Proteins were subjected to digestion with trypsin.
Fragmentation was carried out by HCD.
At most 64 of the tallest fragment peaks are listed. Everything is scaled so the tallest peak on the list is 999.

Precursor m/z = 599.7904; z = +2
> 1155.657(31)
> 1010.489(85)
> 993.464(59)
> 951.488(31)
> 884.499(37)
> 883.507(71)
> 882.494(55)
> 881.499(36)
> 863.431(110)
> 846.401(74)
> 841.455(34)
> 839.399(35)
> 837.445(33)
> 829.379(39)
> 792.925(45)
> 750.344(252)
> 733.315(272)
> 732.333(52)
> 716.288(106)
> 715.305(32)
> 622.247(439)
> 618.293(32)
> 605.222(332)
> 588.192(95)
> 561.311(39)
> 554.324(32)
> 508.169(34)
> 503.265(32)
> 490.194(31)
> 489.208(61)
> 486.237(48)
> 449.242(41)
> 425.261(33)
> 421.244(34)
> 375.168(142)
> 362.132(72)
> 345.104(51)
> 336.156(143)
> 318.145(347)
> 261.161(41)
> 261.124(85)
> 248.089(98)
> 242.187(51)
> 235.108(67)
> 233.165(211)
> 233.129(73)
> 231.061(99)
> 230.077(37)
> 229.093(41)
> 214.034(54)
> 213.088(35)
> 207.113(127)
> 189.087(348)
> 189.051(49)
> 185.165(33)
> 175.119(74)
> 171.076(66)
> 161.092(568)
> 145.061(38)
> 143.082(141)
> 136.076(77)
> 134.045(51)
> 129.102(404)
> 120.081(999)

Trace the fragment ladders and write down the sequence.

Neutral mass 1197.566 Da (precursor m/z 599.7904, 2+).

From the C-terminus, the y series, with water plus one proton (19.018) as its origin:
y1 134.045: +115.027 = D
y2 248.089: +114.044 = N
y3 362.132: +114.043 = N
y5 622.247: +260.115 = possibly L/I + M(+15.99), or P + Y
y6 750.344: +128.097 = K
y7 863.431: +113.087 = L/I
y8 1010.489: +147.058 = F
Last y ion to whole peptide (MH+): 188.08 = possibly S + T

b ions in order from the N-terminus, measured from a proton (1.007):
b2 189.087: +188.080 = possibly G + M, or S + T
b3 336.156: +147.069 = F
b4 449.242: +113.086 = L/I
b 837.445: +388.203 = an unassigned stretch
b 951.488: +114.043 = N
Beyond the last b ion, up to the whole peptide (MH+, less water): 229.07 = possibly D + N

Putting the steps together: {188.080}FLK{260.115}NND. This is not a full sequence. Mass does not tell L from I, so L stands for either.

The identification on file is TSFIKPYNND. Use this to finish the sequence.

The gap of 188.080 is TS, calculated 188.080.
The gap of 260.115 is PY, calculated 260.116.
Whole peptide: calculated 1197.567 Da, measured 1197.566.

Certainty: 0.99
Annotation: Imm-F = 120.08, a2 = 161.09, y5 = 622.25, b2 = 189.09, b3-H2O = 318.15, y5-NH3 = 605.22, y6-NH3 = 733.32, y6 = 750.34, int. FI-CO = 233.17, b3 = 336.16, int. PYN = 375.17, int. SF-CO = 207.11, y7 = 863.43, y2-NH3 = 231.06, y2 = 248.09, int. PY = 261.12, y8 = 1010.49, Imm-Y = 136.08, y7-NH3 = 846.40, int. PY-CO = 233.13, y3 = 362.13, int. SF = 235.11, b2-H2O = 171.08, int. PYNN = 489.21, y8-NH3 = 993.46, y6-H2O = 732.33, y1 = 134.05, int. IK = 242.19, y3-NH3 = 345.10, int. FI = 261.16, int. NN = 229.09, b4 = 449.24, y2-H2O = 230.08, y4-NH3 = 508.17, a4 = 421.24, b7 = 837.45, int. KPYN = 503.27, b8 = 951.49